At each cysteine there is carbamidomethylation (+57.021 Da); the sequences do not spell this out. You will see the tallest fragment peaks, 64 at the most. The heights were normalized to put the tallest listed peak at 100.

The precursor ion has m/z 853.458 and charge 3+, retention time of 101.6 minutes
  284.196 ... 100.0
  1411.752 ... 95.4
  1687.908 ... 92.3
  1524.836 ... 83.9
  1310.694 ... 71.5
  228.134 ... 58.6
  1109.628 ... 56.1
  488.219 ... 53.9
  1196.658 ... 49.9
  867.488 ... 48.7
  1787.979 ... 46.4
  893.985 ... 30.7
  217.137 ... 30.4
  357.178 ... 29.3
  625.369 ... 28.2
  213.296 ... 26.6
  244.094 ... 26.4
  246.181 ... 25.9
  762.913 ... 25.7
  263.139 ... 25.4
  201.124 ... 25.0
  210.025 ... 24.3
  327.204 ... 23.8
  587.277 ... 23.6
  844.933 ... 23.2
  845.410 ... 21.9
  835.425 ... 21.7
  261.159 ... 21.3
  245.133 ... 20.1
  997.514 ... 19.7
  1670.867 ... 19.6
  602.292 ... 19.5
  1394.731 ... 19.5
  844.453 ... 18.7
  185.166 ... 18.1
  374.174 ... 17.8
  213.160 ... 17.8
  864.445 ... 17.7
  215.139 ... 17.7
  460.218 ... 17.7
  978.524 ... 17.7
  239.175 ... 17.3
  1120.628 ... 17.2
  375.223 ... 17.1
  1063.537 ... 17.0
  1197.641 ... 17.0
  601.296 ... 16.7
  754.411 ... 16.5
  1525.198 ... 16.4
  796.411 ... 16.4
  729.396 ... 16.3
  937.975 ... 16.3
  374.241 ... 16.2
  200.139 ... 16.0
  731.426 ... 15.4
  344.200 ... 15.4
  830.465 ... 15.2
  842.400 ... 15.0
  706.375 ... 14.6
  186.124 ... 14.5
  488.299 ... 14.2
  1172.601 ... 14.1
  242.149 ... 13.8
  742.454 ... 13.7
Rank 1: AVLMENIVYLTNSLELEHIEVK picked at isotope +1
Match confidence: 0.90
Not ruled out: none in contention
PTMs: none; Elemental formula: C115H189N27O36S; Calculated monoisotopic mass: 2556.3509 Da; Share of listed intensity explained: 70%; From protein: Leucine--tRNA ligase, cytoplasmic (LARS1, Q9P2J5); Residues: 1018-1039; Organism: Homo sapiens
Matched peaks: y2 +VK (246.181) | y3 +E (375.223) | y4 +I (488.299) | y5 +H (625.369) | y6 +E (754.411) | y7 +L (867.488) | y9 +LE (1109.628) | y10 +S (1196.658) | y11 +N (1310.694) | y12 +T (1411.752) | y12^2 (706.375) | y13 +L (1524.836) | y13^2 (762.913) | y14 +Y (1687.908) | y14^2 (844.453) | y15^2 +V (893.985) | b3 +AVL (284.196) | y8-H2O (978.524) | y12-NH3 (1394.731) | y14-NH3 (1670.867) | y18-NH3^2 (1063.537) | internal VL-CO (185.166) | internal NI-CO (200.139) | internal SL (201.124) | internal VL (213.160) | internal LT (215.139) | internal LM-CO (217.137) | internal NI (228.134) | internal EN (244.094) | internal LM (245.133) | internal VY (263.139) | internal NIV (327.204) | internal VLM (344.200) | internal ENI (357.178) | internal LME (374.174) | internal LMEN (488.219)

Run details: organism=Homo sapiens. The sample: material: lung tissue; clinical group: lung adenocarcinoma tumor; method: nanoLC-MS/MS, Q Exactive Plus, data-dependent, label-free. Enzyme: trypsin. The fragmentation method was HCD.